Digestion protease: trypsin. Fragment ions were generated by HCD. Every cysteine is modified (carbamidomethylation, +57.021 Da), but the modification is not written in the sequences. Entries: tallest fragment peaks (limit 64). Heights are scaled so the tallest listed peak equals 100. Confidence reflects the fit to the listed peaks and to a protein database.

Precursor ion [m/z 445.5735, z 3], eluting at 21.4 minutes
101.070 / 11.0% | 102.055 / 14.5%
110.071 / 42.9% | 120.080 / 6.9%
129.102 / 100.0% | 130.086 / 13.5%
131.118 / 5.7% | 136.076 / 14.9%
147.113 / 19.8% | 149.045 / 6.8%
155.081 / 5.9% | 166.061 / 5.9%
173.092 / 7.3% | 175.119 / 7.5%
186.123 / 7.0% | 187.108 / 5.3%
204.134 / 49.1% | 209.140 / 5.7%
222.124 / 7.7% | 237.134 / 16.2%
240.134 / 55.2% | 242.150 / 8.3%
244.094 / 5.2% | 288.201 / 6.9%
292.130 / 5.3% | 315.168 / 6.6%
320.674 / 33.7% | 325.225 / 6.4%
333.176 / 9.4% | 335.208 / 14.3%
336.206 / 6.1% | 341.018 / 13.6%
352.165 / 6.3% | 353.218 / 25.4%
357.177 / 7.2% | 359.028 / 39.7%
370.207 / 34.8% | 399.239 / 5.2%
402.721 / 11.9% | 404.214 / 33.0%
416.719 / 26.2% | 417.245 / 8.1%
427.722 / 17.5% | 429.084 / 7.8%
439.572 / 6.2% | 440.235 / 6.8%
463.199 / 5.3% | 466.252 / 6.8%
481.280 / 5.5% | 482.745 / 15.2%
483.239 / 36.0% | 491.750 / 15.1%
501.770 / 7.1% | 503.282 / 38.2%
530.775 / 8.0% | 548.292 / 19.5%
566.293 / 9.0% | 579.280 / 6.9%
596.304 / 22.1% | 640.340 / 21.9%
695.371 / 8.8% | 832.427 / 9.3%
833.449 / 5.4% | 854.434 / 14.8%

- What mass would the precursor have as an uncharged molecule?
  Mass (neutral) 1333.699 Da, computed as (m/z − 1.00728) × 3.

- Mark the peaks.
  147.11 (y1) | 204.13 (y2) | 333.18 (y3) | 404.21 (y4) | 503.28 (y5) | 640.34 (y6) | 320.67 (y6++) | 370.21 (y7++) | 854.43 (y8) | 427.72 (y8++) | 491.75 (y9++) | 548.29 (y10++) | 240.13 (b2) | 353.22 (b3) | 481.28 (b4) | 596.30 (b5) | 695.37 (b6) | 832.43 (b7) | 416.72 (b7++) | 466.25 (b8++) | 501.77 (b9++) | 566.29 (b10++) | 129.10 (y1-H2O) | 130.09 (y1-NH3) | 186.12 (y2-H2O) | 187.11 (y2-NH3) | 315.17 (y3-H2O) | 482.75 (y9-H2O++) | 483.24 (y9-NH3++) | 222.12 (b2-H2O) | 335.21 (b3-H2O) | 579.28 (b5-NH3) | 325.23 (a3) | 439.57 (precursor-H2O+++) | 209.14 (internal-VH-CO) | 237.13 (internal-VH) | 242.15 (internal-LQ) | 244.09 (internal-QD) | 357.18 (internal-LQD) | 101.07 (Q immonium) | 102.06 (E immonium) | 110.07 (H immonium)

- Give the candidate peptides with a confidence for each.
  [Gln->pyro-Glu]-QKLQDVHVAEGK
Confidence: very strong, 99%

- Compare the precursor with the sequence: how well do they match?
  The m/z should be 445.5736 in theory, so the error is -0.3 ppm.

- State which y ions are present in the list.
  y1, y2, y3, y4, y5, y6, y7, y8, y9 and y10.

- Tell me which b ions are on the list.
  b2, b3, b4, b5, b6, b7, b8, b9 and b10.